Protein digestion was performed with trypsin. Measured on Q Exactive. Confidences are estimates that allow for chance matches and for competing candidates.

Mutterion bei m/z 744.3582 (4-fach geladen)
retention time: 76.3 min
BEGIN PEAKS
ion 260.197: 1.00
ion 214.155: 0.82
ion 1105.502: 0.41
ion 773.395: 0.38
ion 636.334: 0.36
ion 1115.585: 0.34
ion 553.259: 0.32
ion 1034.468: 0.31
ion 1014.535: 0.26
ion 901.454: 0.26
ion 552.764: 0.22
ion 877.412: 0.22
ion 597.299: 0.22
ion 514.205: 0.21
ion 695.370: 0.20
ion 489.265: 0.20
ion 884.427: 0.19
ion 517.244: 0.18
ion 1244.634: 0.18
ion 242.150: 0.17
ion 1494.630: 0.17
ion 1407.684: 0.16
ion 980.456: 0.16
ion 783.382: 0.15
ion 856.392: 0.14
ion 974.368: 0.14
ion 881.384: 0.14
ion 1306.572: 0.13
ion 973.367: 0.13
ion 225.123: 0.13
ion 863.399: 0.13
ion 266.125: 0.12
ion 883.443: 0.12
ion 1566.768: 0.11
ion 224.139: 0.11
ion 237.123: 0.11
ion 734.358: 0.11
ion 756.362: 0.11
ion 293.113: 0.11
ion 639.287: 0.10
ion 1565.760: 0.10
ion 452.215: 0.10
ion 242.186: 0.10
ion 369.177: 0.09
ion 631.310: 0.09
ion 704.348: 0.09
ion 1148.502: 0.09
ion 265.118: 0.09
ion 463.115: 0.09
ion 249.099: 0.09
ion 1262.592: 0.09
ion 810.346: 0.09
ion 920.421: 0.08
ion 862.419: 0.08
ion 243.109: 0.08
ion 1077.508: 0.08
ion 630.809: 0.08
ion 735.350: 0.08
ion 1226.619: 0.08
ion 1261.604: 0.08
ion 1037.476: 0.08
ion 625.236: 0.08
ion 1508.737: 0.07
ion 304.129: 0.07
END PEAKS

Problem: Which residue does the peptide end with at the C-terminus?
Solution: Lysine, symbol K.

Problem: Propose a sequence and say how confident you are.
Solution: QIGSTQHQGNAVGMGTYETIQHFNDIK
Confidence: 99%

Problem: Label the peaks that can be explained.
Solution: 260.197 (y2 +IK); 489.265 (y4 +ND); 636.334 (y5 +F); 773.395 (y6 +H); 901.454 (y7 +Q); 1014.535 (y8 +I); 1115.585 (y9 +T); 1244.634 (y10 +E); 1407.684 (y11 +Y); 704.348 (y11^2); 1508.737 (y12 +T); 1565.760 (y13 +G); 783.382 (y13^2); 877.412 (y15^2 +GM); 242.150 (b2 +QI); 1037.476 (b20^2); 242.186 (y2-H2O); 756.362 (y6-NH3); 883.443 (y7-H2O); 884.427 (y7-NH3); 1226.619 (y10-H2O); 224.139 (b2-H2O); 225.123 (b2-NH3); 369.177 (b4-NH3); 597.299 (b6-H2O); 734.358 (b7-H2O); 862.419 (b8-H2O); 863.399 (b8-NH3); 920.421 (b9-NH3); 1034.468 (b10-NH3); 517.244 (b10-H2O^2); 1105.502 (b11-NH3); 552.764 (b11-H2O^2); 553.259 (b11-NH3^2); 630.809 (b13-H2O^2); 214.155 (a2); 237.123 (internal TY-CO); 243.109 (internal GNA); 265.118 (internal TY); 266.125 (internal QH); 293.113 (internal YE); 514.205 (internal HFND); 631.310 (b13-H2O^2+i); 1566.768 (y13+i)

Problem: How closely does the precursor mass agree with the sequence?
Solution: The theoretical value, m/z 744.3583, yields a relative error of -0.1 ppm.

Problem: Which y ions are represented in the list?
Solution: y2, y4, y5, y6, y7, y8, y9, y10, y11, y12, y13 and y15.

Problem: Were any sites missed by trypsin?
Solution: None present.